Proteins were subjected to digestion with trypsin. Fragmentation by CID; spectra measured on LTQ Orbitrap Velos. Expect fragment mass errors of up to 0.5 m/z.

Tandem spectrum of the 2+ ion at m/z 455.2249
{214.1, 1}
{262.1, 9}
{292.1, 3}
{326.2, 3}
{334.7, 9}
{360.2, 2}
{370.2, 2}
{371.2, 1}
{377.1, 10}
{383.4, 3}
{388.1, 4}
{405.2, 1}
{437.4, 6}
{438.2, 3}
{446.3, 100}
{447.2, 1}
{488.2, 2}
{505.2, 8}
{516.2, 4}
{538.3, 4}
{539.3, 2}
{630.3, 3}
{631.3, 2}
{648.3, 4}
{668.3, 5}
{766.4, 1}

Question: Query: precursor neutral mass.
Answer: 908.435 Da, which is the difference m/z − 1.00728 multiplied by 2.

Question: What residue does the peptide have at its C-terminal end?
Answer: Arginine, symbol R.

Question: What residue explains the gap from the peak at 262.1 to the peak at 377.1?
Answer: A residue mass of 115.0, that of aspartate (D), matches the observed gap of 115.0.

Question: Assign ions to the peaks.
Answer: 262.1 y2+ +SR, 377.1 y3+ +D, 668.3 y5+ +YQ, 334.7 y5++, 405.2 b3+ +QLY, 648.3 b5+ +QD, 388.1 b3-NH3+, 516.2 b4-NH3+, 630.3 b5-H2O+, 214.1 a2+, 446.3 precursor-H2O++

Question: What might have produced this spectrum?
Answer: QLYQDSR
Match probability: 99%

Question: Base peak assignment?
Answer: The signal at m/z 446.3 corresponds to precursor-H2O++, namely the whole peptide after loss of water.